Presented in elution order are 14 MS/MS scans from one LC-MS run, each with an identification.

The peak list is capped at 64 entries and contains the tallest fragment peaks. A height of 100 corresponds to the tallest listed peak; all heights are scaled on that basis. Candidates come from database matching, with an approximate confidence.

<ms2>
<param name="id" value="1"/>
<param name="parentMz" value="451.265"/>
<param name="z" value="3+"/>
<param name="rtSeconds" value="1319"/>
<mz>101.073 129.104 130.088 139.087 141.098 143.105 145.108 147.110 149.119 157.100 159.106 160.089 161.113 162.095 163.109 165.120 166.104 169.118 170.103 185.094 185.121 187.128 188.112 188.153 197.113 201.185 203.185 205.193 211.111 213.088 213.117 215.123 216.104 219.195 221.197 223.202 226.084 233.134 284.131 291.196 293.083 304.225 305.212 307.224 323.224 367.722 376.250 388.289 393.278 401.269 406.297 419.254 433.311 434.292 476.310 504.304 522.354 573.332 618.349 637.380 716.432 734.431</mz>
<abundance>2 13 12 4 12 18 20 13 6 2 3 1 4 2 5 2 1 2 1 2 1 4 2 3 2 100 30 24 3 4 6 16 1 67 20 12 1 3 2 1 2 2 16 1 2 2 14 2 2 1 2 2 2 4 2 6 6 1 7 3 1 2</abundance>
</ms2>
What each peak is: 522.354 y2 +AK[iTRAQ8plex]; 637.380 y3 +D; 734.431 y4 +P; 367.722 y4²⁺; 376.250 b1 +[iTRAQ8plex]-A; 504.304 b2 +Q; 618.349 b3 +N; 434.292 y1-NH3; 716.432 y4-H2O; 476.310 a2; 305.212 cleaved tag
Interpretation: [iTRAQ8plex]-AQNPDAK[iTRAQ8plex] (prob. 0.90)
Intensity explained: 12%
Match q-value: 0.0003
Source protein: Transcription factor A, mitochondrial (TFAM, Q00059)

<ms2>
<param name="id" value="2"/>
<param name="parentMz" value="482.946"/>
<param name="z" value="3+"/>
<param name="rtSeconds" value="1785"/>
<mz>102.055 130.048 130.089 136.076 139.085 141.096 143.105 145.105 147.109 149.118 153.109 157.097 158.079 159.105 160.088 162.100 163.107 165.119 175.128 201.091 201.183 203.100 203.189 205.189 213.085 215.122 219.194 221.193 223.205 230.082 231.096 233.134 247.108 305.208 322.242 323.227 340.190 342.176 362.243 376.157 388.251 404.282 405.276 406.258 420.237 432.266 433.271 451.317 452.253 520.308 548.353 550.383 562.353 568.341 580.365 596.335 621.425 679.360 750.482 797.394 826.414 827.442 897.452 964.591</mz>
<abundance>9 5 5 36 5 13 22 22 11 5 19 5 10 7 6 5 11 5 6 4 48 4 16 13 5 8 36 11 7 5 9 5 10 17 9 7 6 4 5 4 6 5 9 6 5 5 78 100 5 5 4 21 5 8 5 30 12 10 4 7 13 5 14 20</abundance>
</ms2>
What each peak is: 451.317 y1 +K[iTRAQ8plex]; 550.383 y2 +V; 621.425 y3 +A; 433.271 b1 +[iTRAQ8plex]-Q; 596.335 b2 +Y; 826.414 b4 +TE; 897.452 b5 +A; 679.360 b3-H2O; 405.276 a1; 568.341 a2; 203.100 internal-TE-CO; 213.085 internal-TE-H2O; 231.096 internal-TE; 102.055 immonium E; 136.076 immonium Y
Interpretation: [iTRAQ8plex]-QYTEAVK[iTRAQ8plex] (prob. 0.90)
Intensity explained: 44%
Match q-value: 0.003
Source protein: Mitochondrial import receptor subunit TOM34 (TOMM34, Q15785)

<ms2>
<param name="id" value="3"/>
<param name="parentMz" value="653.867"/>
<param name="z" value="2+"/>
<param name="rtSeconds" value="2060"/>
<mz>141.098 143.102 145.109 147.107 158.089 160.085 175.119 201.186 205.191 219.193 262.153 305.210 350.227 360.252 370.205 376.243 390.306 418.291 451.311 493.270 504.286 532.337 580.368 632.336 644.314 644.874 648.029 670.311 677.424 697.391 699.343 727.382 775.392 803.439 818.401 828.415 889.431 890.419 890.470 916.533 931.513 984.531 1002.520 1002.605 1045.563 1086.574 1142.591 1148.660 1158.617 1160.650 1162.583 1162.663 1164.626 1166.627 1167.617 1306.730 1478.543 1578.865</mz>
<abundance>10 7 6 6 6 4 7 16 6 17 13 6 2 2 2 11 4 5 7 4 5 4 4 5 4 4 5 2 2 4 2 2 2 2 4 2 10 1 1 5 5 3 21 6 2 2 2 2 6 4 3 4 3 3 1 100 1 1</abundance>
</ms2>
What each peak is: 175.119 y1 +R; 262.153 y2 +S; 504.286 y4 +IE; 775.392 y7 +AAE; 889.431 y8 +N; 418.291 b1 +[iTRAQ8plex]-I; 532.337 b2 +N; 803.439 b5 +AAE; 916.533 b6 +I; 1045.563 b7 +E; 158.089 y1-NH3; 390.306 a1; 644.874 p-H2O²⁺; 305.210 cleaved tag
Interpretation: [iTRAQ8plex]-INAAEIESR (prob. 0.99)
Intensity explained: 20%
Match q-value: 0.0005
Source protein: Tyrosine-protein phosphatase non-receptor type 11 (PTPN11, Q06124)

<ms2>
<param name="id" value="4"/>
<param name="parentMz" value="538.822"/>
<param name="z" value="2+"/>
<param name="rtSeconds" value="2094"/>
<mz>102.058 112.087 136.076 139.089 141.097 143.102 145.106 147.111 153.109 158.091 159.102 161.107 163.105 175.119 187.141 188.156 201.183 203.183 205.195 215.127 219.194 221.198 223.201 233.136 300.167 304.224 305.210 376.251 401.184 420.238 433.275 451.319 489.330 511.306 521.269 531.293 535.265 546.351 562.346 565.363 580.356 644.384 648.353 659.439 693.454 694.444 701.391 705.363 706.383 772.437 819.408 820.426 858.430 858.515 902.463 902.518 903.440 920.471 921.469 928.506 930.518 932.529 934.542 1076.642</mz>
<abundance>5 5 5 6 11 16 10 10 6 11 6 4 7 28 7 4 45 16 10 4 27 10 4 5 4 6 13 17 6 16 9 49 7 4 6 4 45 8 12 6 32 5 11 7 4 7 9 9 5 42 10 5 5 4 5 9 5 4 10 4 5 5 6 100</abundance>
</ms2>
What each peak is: 175.119 y1 +R; 531.293 y5; 644.384 y6 +L; 701.391 y7 +G; 376.251 b1 +[iTRAQ8plex]-A; 433.275 b2 +G; 546.351 b3 +L; 659.439 b4 +L; 902.518 b7 +AGD; 158.091 y1-NH3; 401.184 y4-NH3; 1076.642 p; 112.087 immonium R-NH3
Interpretation: [iTRAQ8plex]-AGLLAGDR (prob. 0.90)
Intensity explained: 28%
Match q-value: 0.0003
Source protein: Na(+)/H(+) exchange regulatory cofactor NHE-RF1 (NHERF1, O14745)

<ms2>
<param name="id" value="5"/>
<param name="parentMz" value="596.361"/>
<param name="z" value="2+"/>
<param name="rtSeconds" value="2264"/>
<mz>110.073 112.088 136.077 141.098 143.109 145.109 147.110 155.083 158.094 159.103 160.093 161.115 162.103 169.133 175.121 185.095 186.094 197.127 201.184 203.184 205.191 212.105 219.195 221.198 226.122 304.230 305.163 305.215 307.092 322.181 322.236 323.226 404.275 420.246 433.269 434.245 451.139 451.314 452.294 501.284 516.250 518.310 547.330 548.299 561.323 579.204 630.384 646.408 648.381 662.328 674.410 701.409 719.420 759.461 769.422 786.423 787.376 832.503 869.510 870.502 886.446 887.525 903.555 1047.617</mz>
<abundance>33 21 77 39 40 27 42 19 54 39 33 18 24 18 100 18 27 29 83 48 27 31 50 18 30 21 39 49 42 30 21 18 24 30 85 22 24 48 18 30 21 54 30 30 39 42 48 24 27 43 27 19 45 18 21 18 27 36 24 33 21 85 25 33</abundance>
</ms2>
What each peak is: 175.121 y1 +R; 322.181 y2 +F; 518.310 y4 +PV; 759.461 y6 +QI; 433.269 b1 +[iTRAQ8plex]-Q; 561.323 b2 +Q; 674.410 b3 +I; 158.094 y1-NH3; 305.163 y2-NH3; 501.284 y4-NH3; 646.408 a3
Interpretation: [iTRAQ8plex]-QQIPVFR (prob. 0.95)
Intensity explained: 22%
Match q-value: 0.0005
Source protein: Omega-amidase NIT2 (NIT2, Q9NQR4)

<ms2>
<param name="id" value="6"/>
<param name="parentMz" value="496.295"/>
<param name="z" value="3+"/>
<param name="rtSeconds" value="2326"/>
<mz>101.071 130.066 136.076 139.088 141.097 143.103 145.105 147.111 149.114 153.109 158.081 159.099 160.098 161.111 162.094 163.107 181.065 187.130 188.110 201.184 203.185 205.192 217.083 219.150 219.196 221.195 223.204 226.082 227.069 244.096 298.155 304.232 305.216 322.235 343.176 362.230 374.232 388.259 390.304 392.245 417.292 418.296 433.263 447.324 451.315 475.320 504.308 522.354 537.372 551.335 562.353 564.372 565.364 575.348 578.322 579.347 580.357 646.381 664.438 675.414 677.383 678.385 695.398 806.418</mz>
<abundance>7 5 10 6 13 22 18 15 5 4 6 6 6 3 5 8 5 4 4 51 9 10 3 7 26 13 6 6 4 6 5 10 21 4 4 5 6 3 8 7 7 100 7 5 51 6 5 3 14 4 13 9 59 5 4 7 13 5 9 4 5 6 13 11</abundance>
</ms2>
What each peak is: 451.315 y1 +K[iTRAQ8plex]; 580.357 y2 +E; 695.398 y3 +D; 418.296 b1 +[iTRAQ8plex]-L; 565.364 b2 +F; 664.438 b3 +V; 562.353 y2-H2O; 677.383 y3-H2O; 806.418 y4-NH3; 390.304 a1; 537.372 a2; 101.071 immonium Q
Interpretation: [iTRAQ8plex]-LFVQDEK[iTRAQ8plex] (prob. 0.99)
Intensity explained: 41%
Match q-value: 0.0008
Source protein: Dipeptidyl peptidase 3 (DPP3, Q9NY33)

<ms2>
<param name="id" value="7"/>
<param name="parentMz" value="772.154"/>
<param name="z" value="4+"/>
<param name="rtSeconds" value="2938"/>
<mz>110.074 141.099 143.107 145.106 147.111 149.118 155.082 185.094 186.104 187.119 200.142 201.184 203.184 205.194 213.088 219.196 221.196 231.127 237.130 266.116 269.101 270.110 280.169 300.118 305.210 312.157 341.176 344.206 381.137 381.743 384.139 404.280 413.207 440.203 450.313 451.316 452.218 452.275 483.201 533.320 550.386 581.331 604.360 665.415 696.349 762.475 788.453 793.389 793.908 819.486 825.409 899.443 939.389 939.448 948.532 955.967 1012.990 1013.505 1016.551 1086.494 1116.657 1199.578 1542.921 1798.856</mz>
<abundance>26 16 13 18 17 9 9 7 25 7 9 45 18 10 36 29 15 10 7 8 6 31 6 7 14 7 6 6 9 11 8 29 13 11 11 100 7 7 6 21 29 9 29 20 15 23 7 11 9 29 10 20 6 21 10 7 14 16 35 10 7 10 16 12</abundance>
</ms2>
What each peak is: 451.316 y1 +K[iTRAQ8plex]; 550.386 y2 +V; 665.415 y3 +D; 762.475 y4 +P; 381.743 y4²⁺; 819.486 y5 +G; 948.532 y6 +E; 404.280 b1 +[iTRAQ8plex]-V; 533.320 b2 +E; 604.360 b3 +A; 788.453 b5 +PS; 1016.551 b7 +LD; 793.389 b12²⁺; 899.443 b14²⁺ +PD; 955.967 b15²⁺ +I; 1012.990 b16²⁺ +N; 155.082 internal-GP; 213.088 internal-PD; 270.110 internal-GPD; 300.118 internal-DSP; 312.157 internal-PDV; 483.201 internal-DVHM; 110.074 immonium H; 305.210 cleaved tag
Interpretation: [iTRAQ8plex]-VEAPSLDVHMDSPDINIEGPDVK[iTRAQ8plex] (prob. 0.99)
Intensity explained: 52%
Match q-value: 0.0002
Source protein: Neuroblast differentiation-associated protein AHNAK (AHNAK, Q09666)

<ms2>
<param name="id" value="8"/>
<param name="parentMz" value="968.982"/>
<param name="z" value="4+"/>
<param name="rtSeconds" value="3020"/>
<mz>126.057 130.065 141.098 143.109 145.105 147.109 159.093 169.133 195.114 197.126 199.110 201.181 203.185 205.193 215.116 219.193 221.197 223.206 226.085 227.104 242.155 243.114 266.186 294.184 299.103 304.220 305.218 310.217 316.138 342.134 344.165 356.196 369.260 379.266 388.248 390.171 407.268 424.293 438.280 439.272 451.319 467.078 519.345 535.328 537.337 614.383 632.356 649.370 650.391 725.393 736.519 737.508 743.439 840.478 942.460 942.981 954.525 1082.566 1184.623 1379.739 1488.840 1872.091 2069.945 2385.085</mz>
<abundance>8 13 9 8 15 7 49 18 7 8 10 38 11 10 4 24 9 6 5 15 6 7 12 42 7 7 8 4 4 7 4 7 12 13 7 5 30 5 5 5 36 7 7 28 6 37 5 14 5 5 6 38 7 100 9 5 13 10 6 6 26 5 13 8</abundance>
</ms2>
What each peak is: 451.319 y1 +K[iTRAQ8plex]; 614.383 y2 +Y; 840.478 y4 +PE; 954.525 y5 +N; 1082.566 y6 +Q; 1488.840 y10; 737.508 b1 +[iTRAQ8plex]-K[iTRAQ8plex]; 369.260 b1²⁺; 1379.739 b6; 942.460 b10²⁺; 2069.945 b12 +GE; 2385.085 b14 +WE; 195.114 internal-PP; 199.110 internal-PE-CO; 227.104 internal-PE; 294.184 internal-PPV; 356.196 internal-IQN; 407.268 internal-PPVI; 535.328 internal-PPVIQ; 649.370 internal-PPVIQN; 159.093 immonium W
Interpretation: [iTRAQ8plex]-K[iTRAQ8plex]PEDWDEEMDGEWEPPVIQNPEYK[iTRAQ8plex] (prob. 0.90)
Intensity explained: 58%
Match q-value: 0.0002
Source protein: Calreticulin (CALR, P27797)

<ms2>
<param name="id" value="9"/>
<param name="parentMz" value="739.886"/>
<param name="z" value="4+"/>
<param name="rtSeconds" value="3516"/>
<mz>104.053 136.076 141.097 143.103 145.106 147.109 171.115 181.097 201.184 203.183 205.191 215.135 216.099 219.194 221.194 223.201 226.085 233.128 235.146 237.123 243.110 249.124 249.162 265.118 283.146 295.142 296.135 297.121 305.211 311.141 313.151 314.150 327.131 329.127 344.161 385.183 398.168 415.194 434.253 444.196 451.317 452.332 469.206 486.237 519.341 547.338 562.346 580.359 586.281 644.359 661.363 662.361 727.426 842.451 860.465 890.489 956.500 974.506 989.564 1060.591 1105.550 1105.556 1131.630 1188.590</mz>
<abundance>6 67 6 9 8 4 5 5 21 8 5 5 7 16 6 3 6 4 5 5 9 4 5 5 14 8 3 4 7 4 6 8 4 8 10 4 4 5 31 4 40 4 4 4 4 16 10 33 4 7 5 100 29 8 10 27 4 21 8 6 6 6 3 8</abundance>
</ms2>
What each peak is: 451.317 y1 +K[iTRAQ8plex]; 580.359 y2 +E; 727.426 y3 +F; 890.489 y4 +Y; 989.564 y5 +V; 1060.591 y6 +A; 1131.630 y7 +A; 434.253 b1 +[iTRAQ8plex]-E; 547.338 b2 +L; 662.361 b3 +D; 860.465 b5 +PT; 974.506 b6 +N; 1105.550 b7 +M; 562.346 y2-H2O; 644.359 b3-H2O; 842.451 b5-H2O; 956.500 b6-H2O; 1188.590 b8-H2O; 519.341 a2; 216.099 internal-TN; 237.123 internal-TY-CO; 243.110 internal-NQ; 265.118 internal-TY; 295.142 internal-PTN-H2O; 311.141 internal-YF; 313.151 internal-PTN; 385.183 internal-NQAA; 415.194 internal-TNQA; 104.053 immonium M; 136.076 immonium Y; 305.211 cleaved tag
Interpretation: [iTRAQ8plex]-ELDPTNMTYITNQAAVYFEK[iTRAQ8plex] (prob. 0.99)
Intensity explained: 70%
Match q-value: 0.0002
Source protein: Stress-induced-phosphoprotein 1 (STIP1, P31948)

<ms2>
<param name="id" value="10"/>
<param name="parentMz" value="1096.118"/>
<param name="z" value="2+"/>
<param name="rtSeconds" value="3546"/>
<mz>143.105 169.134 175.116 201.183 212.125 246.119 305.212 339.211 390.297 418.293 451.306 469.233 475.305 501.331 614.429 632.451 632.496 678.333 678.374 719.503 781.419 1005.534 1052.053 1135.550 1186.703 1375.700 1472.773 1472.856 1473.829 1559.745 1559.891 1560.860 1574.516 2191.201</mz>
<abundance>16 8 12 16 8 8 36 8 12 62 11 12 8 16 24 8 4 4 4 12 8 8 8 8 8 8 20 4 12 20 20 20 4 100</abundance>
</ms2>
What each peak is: 175.116 y1 +R; 678.333 y5; 1005.534 y8 +LTL; 1375.700 y11 +LQE; 1472.773 y12 +P; 418.293 b1 +[iTRAQ8plex]-I; 1186.703 b8; 501.331 b2-H2O; 614.429 b3-H2O; 390.297 a1; 305.212 cleaved tag
Interpretation: [iTRAQ8plex]-ITISPLQELTLYNPER (prob. 0.90)
Intensity explained: 39%
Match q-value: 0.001
Source protein: Insulin-like growth factor 2 mRNA-binding protein 3 (IGF2BP3, O00425)

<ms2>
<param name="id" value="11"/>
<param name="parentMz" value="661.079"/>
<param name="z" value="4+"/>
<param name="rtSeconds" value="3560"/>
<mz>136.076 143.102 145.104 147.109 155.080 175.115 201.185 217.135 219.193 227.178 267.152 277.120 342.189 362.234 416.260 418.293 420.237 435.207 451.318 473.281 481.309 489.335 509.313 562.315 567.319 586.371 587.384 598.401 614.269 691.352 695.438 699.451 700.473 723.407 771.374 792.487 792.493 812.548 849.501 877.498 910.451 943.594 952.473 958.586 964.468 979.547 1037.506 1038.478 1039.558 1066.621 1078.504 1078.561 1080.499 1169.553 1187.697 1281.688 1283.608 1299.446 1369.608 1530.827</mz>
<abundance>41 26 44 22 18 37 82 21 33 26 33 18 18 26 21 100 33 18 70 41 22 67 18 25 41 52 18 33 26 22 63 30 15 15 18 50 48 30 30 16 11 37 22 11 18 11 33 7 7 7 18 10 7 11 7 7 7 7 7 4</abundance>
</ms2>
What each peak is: 451.318 y1 +K[iTRAQ8plex]; 695.438 y3 +PF; 792.493 y4 +P; 849.501 y5 +G; 418.293 b1 +[iTRAQ8plex]-L; 489.335 b2 +A; 1369.608 b11
Interpretation: [iTRAQ8plex]-LATGSDDNC[Methylthio]AAFFEGPPFK[iTRAQ8plex] (prob. 0.90)
Intensity explained: 24%
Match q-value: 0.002
Source protein: WD repeat-containing protein 1 (WDR1, O75083)

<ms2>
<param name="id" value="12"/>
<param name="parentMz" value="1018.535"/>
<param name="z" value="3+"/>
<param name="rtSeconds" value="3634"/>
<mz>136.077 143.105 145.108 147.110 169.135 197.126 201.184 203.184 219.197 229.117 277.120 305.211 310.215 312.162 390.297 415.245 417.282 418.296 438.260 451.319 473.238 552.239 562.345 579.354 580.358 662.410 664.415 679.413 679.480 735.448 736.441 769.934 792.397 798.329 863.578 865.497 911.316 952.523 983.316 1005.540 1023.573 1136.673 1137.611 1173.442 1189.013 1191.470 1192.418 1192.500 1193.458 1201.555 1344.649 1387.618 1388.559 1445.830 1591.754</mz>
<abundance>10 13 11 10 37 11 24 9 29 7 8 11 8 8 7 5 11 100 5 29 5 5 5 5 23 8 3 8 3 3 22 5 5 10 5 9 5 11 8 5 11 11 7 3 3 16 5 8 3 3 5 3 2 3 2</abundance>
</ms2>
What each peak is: 451.319 y1 +K[iTRAQ8plex]; 580.358 y2 +E; 736.441 y4 +GV; 865.497 y5 +E; 952.523 y6 +S; 1023.573 y7 +A; 1445.830 y11; 418.296 b1 +[iTRAQ8plex]-I; 662.410 b3 +PF; 562.345 y2-H2O; 1005.540 y7-H2O; 390.297 a1; 197.126 internal-PV; 229.117 internal-VE; 136.077 immonium Y; 305.211 cleaved tag
Interpretation: [iTRAQ8plex]-IPFYGSYTEMDPVIIASEGVEK[iTRAQ8plex] (prob. 0.90)
Intensity explained: 46%
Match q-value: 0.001
Source protein: Signal recognition particle subunit SRP54 (SRP54, P61011)

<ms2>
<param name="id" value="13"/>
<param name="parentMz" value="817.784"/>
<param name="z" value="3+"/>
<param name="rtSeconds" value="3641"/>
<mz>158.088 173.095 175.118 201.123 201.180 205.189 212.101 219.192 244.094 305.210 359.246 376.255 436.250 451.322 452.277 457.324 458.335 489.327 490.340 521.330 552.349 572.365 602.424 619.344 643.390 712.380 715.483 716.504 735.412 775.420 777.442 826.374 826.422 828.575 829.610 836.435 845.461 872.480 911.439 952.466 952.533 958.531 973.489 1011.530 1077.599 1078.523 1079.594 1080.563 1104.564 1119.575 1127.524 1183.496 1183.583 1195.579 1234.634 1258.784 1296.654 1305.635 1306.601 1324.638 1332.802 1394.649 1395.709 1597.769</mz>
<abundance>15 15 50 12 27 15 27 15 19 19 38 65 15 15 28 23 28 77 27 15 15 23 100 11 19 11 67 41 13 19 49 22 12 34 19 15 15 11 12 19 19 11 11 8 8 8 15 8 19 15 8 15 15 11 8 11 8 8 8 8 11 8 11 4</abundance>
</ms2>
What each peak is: 175.118 y1 +R; 359.246 y3 +AI; 735.412 y6 +YNV; 1394.649 y12; 376.255 b1 +[iTRAQ8plex]-A; 489.327 b2 +I; 602.424 b3 +L; 828.575 b5 +LL; 1306.601 y11-NH3; 973.489 y17-NH3²⁺; 305.210 cleaved tag
Interpretation: [iTRAQ8plex]-AILLLQTAEDQDTYNVAIR (prob. 0.90)
Intensity explained: 32%
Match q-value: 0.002
Source protein: Superkiller complex protein 3 (SKIC3, Q6PGP7)

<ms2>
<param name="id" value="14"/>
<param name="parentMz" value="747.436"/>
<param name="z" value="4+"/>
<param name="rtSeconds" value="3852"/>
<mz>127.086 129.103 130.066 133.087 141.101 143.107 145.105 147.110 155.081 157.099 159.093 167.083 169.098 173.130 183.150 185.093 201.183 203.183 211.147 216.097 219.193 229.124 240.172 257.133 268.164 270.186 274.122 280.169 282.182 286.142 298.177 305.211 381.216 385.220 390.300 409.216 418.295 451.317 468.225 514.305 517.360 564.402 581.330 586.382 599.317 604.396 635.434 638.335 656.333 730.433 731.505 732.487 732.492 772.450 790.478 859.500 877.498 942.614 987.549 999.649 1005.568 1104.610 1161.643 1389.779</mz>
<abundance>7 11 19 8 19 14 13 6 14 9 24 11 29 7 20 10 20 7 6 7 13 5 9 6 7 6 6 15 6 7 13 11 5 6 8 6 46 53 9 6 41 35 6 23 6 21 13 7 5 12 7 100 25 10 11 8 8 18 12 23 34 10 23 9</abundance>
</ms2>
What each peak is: 451.317 y1 +K[iTRAQ8plex]; 564.402 y2 +I; 635.434 y3 +A; 732.492 y4 +P; 942.614 y6 +PI; 999.649 y7 +G; 418.295 b1 +[iTRAQ8plex]-I; 517.360 b2 +V; 604.396 b3 +S; 790.478 b4 +W; 877.498 b5 +S; 1005.568 b6 +Q; 1161.643 b8 +VG; 1389.779 b10 +VE; 586.382 b3-H2O; 859.500 b5-H2O; 987.549 b6-H2O; 390.300 a1; 127.086 internal-GP-CO; 141.101 internal-PA-CO; 155.081 internal-GP; 167.083 internal-PS-H2O; 169.098 internal-PA; 185.093 internal-PS; 216.097 internal-SQ; 268.164 internal-IGP; 282.182 internal-IPA; 298.177 internal-PSI; 599.317 internal-PSIMGI; 159.093 immonium W; 305.211 cleaved tag
Interpretation: [iTRAQ8plex]-IVSWSQVGVEPSIMGIGPIPAIK[iTRAQ8plex] (prob. 0.99)
Intensity explained: 59%
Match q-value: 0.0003
Source protein: Acetyl-CoA acetyltransferase, cytosolic (ACAT2, Q9BWD1)

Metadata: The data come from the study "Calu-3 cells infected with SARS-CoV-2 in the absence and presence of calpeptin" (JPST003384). This one is from Homo sapiens. Sample conditions: strain: Calu-3; material: cells. The proteins underwent trypsin digestion. The measurements were made on TripleTOF 5600.